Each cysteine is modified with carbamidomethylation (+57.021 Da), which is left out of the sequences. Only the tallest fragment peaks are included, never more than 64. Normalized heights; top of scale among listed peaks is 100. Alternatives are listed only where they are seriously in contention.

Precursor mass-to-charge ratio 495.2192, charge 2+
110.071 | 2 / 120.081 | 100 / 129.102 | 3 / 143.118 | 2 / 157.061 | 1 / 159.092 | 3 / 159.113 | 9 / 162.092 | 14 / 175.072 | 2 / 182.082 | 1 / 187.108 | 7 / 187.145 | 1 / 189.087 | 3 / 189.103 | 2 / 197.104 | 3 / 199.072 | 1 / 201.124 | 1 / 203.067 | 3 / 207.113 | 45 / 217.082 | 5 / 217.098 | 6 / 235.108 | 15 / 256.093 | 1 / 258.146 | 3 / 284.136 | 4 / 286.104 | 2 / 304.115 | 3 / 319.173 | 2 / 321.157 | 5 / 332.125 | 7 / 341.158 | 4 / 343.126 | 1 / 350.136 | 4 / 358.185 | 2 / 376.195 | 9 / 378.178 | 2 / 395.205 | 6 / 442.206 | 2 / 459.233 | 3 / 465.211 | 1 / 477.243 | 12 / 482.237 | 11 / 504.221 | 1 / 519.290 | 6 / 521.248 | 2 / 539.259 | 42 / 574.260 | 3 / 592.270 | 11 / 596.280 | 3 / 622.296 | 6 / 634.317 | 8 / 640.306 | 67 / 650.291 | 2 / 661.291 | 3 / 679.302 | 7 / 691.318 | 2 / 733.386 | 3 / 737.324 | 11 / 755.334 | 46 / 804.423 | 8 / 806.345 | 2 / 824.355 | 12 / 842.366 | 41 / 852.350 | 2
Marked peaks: 182.082 [y1 +Y], 395.205 [y3 +GR], 482.237 [y4 +S], 539.259 [y5 +G], 640.306 [y6 +T], 755.334 [y7 +D], 842.366 [y8 +S], 235.108 [b2 +FS], 350.136 [b3 +D], 321.157 [y2-NH3], 378.178 [y3-NH3], 465.211 [y4-NH3], 521.248 [y5-H2O], 622.296 [y6-H2O], 737.324 [y7-H2O], 824.355 [y8-H2O], 217.098 [b2-H2O], 332.125 [b3-H2O], 207.113 [a2], 175.072 [internal-SD-CO], 189.087 [internal-DT-CO], 199.072 [internal-DT-H2O], 203.067 [internal-SD], 217.082 [internal-DT], 286.104 [internal-SDT-H2O], 304.115 [internal-SDT], 358.185 [internal-GSGR], 120.081 [immonium F]
Proposed peptide: FSDTGSGRY
Assignment confidence: very high, 99%
Modifications: none
Chemical formula: C42H60N12O16
Calculated mass: 988.4250 Da
Bond coverage: 7 of 8
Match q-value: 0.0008
Protein: Tubulin alpha-2 chain (tba-2, P34690)
Species: Caenorhabditis elegans
Residues whose order the peaks leave open: G7-R8

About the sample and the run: The sample originates from Caenorhabditis elegans. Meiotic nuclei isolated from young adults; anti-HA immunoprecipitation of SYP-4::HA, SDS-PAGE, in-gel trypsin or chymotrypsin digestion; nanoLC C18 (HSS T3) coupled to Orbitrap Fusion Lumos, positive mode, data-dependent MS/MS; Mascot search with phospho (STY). Recorded for this sample: strain: syp-4::ha(ie29); gfp::cosa-1(meIs8); genotype: HA-tagged SYP-4, GFP-tagged COSA-1; material: meiotic nuclei from germline; time: young adult (48 hours after L1); medium: peptone-enriched nematode growth medium with E. coli OP50; treatment: bait: anti-HA antibody (SYP-4::HA); extract: anti-HA immunoprecipitation, in-gel digestion. Enzyme: chymotrypsin.